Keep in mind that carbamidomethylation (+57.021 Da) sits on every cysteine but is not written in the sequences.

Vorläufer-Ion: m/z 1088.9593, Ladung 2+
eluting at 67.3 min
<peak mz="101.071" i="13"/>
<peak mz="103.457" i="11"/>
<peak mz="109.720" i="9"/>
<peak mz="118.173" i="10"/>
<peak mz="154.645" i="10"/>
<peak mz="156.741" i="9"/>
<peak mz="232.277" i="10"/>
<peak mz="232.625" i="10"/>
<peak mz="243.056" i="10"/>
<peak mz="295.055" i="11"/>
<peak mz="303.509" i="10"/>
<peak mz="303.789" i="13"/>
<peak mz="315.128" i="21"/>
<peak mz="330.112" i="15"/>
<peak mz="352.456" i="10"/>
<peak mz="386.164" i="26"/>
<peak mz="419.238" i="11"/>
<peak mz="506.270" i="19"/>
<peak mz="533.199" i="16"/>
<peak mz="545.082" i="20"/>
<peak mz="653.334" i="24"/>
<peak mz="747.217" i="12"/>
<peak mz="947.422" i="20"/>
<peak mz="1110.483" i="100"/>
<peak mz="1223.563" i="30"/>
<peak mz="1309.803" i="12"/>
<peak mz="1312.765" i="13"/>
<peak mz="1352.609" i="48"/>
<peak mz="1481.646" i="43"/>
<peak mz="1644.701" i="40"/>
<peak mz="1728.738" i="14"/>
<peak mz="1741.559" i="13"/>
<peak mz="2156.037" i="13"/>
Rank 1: unassigned
Neutral mass: 2175.904 Da

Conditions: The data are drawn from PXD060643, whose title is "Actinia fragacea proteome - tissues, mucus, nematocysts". Sample origin: Actinia fragacea. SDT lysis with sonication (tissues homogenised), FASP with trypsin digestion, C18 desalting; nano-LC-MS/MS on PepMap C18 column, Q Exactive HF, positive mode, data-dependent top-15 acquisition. Recorded for this sample: extract: SDT buffer protein extract, trypsin digest. The proteins underwent trypsin digestion. Instrument for these spectra: Q Exactive HF.